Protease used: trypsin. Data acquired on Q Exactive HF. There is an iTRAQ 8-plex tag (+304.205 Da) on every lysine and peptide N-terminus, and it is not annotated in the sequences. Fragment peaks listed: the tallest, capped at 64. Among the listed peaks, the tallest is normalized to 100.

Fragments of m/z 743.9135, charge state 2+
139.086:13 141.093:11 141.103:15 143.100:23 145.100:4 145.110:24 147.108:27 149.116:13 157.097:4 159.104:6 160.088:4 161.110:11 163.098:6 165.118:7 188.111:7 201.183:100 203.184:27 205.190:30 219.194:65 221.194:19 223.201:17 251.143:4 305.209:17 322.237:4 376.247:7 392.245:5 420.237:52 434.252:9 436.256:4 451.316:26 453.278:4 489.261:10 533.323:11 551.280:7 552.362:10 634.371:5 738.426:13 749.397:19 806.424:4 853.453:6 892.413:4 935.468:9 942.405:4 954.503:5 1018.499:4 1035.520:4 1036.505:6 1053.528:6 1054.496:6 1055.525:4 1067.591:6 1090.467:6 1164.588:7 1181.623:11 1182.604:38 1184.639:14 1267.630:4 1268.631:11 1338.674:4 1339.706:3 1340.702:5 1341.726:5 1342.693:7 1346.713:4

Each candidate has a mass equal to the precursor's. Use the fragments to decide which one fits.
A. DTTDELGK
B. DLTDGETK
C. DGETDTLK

Option B, DLTDGETK. Matches (b and y ions) = 4 for A, 13 for B and 4 for C.

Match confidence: very high, 99%
Fragment ions: y(1) (451.32); y(2) (552.36); y(4) (738.43); y(5) (853.45); y(6) (954.50); y(7) (1067.59); b(1) (420.24); b(2) (533.32); b(3) (634.37); b(4) (749.40); b(5) (806.42); b(6) (935.47); b(7) (1036.51); b(7)-H2O (1018.50); a(1) (392.25)